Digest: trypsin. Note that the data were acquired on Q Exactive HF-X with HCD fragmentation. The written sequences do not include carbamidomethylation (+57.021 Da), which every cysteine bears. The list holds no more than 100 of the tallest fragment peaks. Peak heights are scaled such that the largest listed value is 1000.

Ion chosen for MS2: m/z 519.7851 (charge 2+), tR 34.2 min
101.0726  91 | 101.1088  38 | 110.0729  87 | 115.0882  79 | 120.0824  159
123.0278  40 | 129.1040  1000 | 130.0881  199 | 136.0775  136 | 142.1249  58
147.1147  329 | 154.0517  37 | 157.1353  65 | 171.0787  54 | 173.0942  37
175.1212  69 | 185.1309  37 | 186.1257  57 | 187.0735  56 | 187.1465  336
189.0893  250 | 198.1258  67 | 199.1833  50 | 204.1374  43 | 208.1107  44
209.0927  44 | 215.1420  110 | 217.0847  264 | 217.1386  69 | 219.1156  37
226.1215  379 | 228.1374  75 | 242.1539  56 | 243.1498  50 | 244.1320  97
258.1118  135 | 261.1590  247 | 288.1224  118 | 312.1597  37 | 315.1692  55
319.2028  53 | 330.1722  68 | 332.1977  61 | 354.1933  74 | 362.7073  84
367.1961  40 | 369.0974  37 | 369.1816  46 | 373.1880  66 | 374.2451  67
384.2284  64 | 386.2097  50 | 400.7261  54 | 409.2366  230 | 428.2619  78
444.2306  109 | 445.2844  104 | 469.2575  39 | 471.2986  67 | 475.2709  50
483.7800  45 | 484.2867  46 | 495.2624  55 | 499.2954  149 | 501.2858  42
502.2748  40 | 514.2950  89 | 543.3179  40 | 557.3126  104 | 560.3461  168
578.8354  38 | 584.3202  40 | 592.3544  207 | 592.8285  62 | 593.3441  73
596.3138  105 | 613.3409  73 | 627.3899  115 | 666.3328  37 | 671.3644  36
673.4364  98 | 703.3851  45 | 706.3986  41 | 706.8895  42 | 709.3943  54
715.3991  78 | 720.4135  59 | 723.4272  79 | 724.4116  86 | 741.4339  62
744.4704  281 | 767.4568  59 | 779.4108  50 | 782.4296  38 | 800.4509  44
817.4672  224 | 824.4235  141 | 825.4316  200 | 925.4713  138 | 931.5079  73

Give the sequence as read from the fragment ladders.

For the precursor at m/z 519.7851 in charge state 2+, the neutral mass is 1037.556 Da.

y-ion series, C-terminus onward, starting at 19.018 (water plus a proton):
y1 147.1147: +128.0969 = K
y2 204.1374: +57.0227 = G
y3 332.1977: +128.0603 = Q
y4 495.2624: +163.0647 = Y
y5 596.3138: +101.0514 = T
y6 709.3943: +113.0805 = L/I
y7 824.4235: +115.0292 = D
y8 925.4713: +101.0478 = T
Intact peptide (MH+) less the final y ion: 113.09 = L/I

b series, N-terminal end first, starting from the mass of a proton (1.007):
b2 215.1420: +214.1347 = possibly L/I + T (order not shown)
b3 330.1722: +115.0302 = D

Matched to ITDLTYQGK, 1037.539 Da calc. These steps cannot tell L from I.

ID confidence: 99%
Peak annotations:
* 147.11 = y1
* 204.14 = y2
* 332.20 = y3
* 495.26 = y4
* 596.31 = y5
* 709.39 = y6
* 824.42 = y7
* 925.47 = y8
* 215.14 = b2
* 330.17 = b3
* 129.10 = y1-H2O
* 130.09 = y1-NH3
* 315.17 = y3-NH3
* 312.16 = b3-H2O
* 187.15 = a2
* 101.07 = imm Q
* 101.11 = imm K
* 136.08 = imm Y
Likely also present: KGEALKNPQFAINK (3+, m/z 519.97): b2 186.13, y2 261.16, y3 374.25, b4 386.21, y4 445.28, b5 499.30, y5 592.35, b6 627.39, y6 720.41, b7 741.43, y7 817.47, y8 931.51